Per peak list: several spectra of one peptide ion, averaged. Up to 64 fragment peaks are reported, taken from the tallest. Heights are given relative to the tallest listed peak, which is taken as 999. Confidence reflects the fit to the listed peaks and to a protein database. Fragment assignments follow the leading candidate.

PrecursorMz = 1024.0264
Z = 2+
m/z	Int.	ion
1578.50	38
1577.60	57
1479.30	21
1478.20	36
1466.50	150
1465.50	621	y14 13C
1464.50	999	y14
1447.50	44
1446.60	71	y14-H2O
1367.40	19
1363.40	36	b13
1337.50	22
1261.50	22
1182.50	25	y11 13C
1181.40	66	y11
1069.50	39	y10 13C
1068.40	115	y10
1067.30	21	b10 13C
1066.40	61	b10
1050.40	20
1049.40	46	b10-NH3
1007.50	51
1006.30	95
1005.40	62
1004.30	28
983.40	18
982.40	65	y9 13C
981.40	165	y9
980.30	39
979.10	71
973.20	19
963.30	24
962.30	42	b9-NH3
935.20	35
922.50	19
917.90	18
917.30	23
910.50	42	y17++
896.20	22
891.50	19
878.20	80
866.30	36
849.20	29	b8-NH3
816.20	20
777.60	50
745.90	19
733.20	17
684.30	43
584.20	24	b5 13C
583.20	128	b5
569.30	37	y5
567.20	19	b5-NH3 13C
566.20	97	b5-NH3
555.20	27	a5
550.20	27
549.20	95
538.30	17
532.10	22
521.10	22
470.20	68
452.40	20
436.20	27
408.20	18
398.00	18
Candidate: LNNQIPGELSPSIDVHEGK, almost certain, 99%
Modified residues: none | Backbone bonds with an ion: 7 of 18 | Protein: Heat shock protein 16 (hsp16, O14368) | Location: 27-45 | Order taken from the database: L1-N2, N3-I5, P6-E8, P11-I13, V15-K19

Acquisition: This one is from Schizosaccharomyces pombe. Fragment ions were generated by CID. Low-resolution MS/MS; allow 0.5 m/z on fragment masses.